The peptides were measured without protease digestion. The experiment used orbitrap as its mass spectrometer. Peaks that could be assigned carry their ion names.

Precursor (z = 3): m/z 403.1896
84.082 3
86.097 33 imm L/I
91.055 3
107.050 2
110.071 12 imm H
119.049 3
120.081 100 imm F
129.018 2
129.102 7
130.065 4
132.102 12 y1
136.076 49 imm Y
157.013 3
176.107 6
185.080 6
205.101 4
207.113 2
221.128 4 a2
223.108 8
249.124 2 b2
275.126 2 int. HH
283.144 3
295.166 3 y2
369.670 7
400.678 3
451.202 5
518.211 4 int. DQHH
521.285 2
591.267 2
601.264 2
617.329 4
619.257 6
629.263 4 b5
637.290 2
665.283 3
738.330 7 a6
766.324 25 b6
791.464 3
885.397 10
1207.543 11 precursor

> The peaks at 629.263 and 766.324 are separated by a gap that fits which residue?
The peaks are 137.061 apart, matching histidine (H) with residue mass 137.059.

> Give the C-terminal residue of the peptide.
That is leucine or isoleucine (L/I).

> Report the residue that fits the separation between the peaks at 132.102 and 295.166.
The step is 163.064; tyrosine (Y) has residue mass 163.063 and matches it.

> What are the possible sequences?
FTDQHHFYL (prob. 0.98)

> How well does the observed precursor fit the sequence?
Taking 403.1892 as the calculated m/z, the error equals +1.0 ppm.